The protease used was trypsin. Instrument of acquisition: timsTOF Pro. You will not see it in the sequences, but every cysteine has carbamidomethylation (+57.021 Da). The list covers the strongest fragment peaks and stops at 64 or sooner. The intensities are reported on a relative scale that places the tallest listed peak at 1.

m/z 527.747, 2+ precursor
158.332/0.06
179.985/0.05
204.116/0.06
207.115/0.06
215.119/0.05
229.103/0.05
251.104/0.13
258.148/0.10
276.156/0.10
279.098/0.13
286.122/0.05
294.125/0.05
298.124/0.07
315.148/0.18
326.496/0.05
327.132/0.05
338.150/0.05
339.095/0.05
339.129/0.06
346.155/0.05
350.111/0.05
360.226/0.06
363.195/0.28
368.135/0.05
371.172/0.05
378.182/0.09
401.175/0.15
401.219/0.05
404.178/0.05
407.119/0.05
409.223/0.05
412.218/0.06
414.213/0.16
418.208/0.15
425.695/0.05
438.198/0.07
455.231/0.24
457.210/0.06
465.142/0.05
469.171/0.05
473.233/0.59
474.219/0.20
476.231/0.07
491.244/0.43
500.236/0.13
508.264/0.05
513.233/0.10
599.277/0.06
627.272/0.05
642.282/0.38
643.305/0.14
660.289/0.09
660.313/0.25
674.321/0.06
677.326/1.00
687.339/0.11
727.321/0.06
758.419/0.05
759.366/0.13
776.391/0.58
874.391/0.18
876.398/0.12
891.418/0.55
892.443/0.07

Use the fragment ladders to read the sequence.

The precursor ion (m/z 527.747, charge 2+) has a neutral mass of 1053.479 Da.

The y ladder begins at 19.018 (water plus a proton) and is read from the C-terminus:
y2 276.156: +257.138 = a mass that would fit E + K, or R + T
y3 363.195: +87.039 = S
y4 491.244: +128.049 = Q
y5 677.326: +186.082 = W
y6 776.391: +99.065 = V
y7 891.418: +115.027 = D
Subtract the last y ion from the whole peptide (MH+): 163.07 = Y

Reading, N- to C-terminus: YDVWQS[gap 257.138] (unresolved stretches are given as masses).

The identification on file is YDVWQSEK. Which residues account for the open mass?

- EK: calculated 257.138, observed 257.138
The whole peptide comes to 1053.477 Da, against 1053.479 measured.

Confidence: almost certain
Fragment matches: {"251.10": "a2", "258.15": "y2-H2O", "276.16": "y2", "279.10": "b2", "315.15": "internal-WQ", "346.16": "y3-NH3", "363.20": "y3", "414.21": "internal-VWQ", "473.23": "y4-H2O", "474.22": "y4-NH3", "491.24": "y4", "660.29": "y5-NH3", "677.33": "y5", "759.37": "y6-NH3", "776.39": "y6", "874.39": "y7-NH3", "891.42": "y7"}